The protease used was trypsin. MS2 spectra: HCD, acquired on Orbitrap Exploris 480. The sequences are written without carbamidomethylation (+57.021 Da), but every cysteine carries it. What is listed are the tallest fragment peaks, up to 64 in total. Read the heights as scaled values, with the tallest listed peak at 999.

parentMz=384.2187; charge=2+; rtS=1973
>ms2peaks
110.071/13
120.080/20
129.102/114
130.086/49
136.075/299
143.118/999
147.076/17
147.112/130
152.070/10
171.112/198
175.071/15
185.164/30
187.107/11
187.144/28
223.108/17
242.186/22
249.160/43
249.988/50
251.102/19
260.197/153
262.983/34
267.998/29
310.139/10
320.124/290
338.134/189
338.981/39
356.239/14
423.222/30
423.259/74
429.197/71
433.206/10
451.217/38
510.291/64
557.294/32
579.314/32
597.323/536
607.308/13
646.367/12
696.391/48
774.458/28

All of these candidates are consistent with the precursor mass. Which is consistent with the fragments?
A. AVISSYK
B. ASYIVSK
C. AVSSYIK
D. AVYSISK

Pick C, AVSSYIK. b and y ions that find a matching peak: 4 for A, 2 for B, 7 for C and 4 for D.

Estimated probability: 99%
Annotated peaks:
129.102: y1-H2O+
130.086: y1-NH3+
136.075: Y immonium
143.118: a2+
147.076: int(SS-CO)
147.112: y1+
171.112: b2+
175.071: int(SS)
187.107: int(VS)
223.108: int(SY-CO)
242.186: y2-H2O+
251.102: int(SY)
260.197: y2+
320.124: int(SSY-H2O)
338.134: int(SSY)
423.259: y3+
451.217: int(SSYI)
510.291: y4+
579.314: y5-H2O+
597.323: y5+
696.391: y6+